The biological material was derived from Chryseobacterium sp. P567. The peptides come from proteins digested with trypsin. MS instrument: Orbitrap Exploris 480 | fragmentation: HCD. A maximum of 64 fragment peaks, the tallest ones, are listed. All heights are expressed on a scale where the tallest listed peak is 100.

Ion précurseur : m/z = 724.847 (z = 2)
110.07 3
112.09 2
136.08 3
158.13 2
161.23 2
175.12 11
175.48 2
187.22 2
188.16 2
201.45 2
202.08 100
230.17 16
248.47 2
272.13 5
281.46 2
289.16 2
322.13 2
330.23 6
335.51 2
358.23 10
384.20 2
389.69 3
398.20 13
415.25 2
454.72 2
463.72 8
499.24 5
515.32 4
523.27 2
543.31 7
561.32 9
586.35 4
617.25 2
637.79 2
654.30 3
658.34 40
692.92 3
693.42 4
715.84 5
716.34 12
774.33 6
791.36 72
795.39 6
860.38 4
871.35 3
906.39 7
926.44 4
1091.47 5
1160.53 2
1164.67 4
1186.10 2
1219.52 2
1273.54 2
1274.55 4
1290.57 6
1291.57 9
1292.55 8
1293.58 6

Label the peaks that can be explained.
- 175.12: y1
- 289.16: y2
- 523.27: y4
- 654.30: y5
- 791.36: y6
- 906.39: y7
- 1091.47: y9
- 358.23: b1
- 415.25: b2
- 543.31: b3
- 658.34: b4
- 795.39: b5
- 398.20: b5²⁺
- 926.44: b6
- 463.72: b6²⁺
- 499.24: b7²⁺
- 1160.53: b8
- 637.79: b9²⁺
- 272.13: y2-NH3
- 774.33: y6-NH3
- 389.69: b5-NH3²⁺
- 454.72: b6-H2O²⁺
- 330.23: a1
- 515.32: a3
- 715.84: prec-H2O²⁺
- 716.34: prec-NH3²⁺
- 110.07: immonium H
- 112.09: immonium R-NH3
- 136.08: immonium Y
- 230.17: intact tag

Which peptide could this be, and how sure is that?
(tmt)-QGQN(deam)HMAYNR
How sure: very high, 99%

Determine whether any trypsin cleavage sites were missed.
The peptide contains none.

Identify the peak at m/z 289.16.
That peak, m/z 289.16, is y2: the last 2 residues (NR), charge 1+.

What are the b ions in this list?
b1, b2, b3, b4, b5, b6, b7, b8 and b9.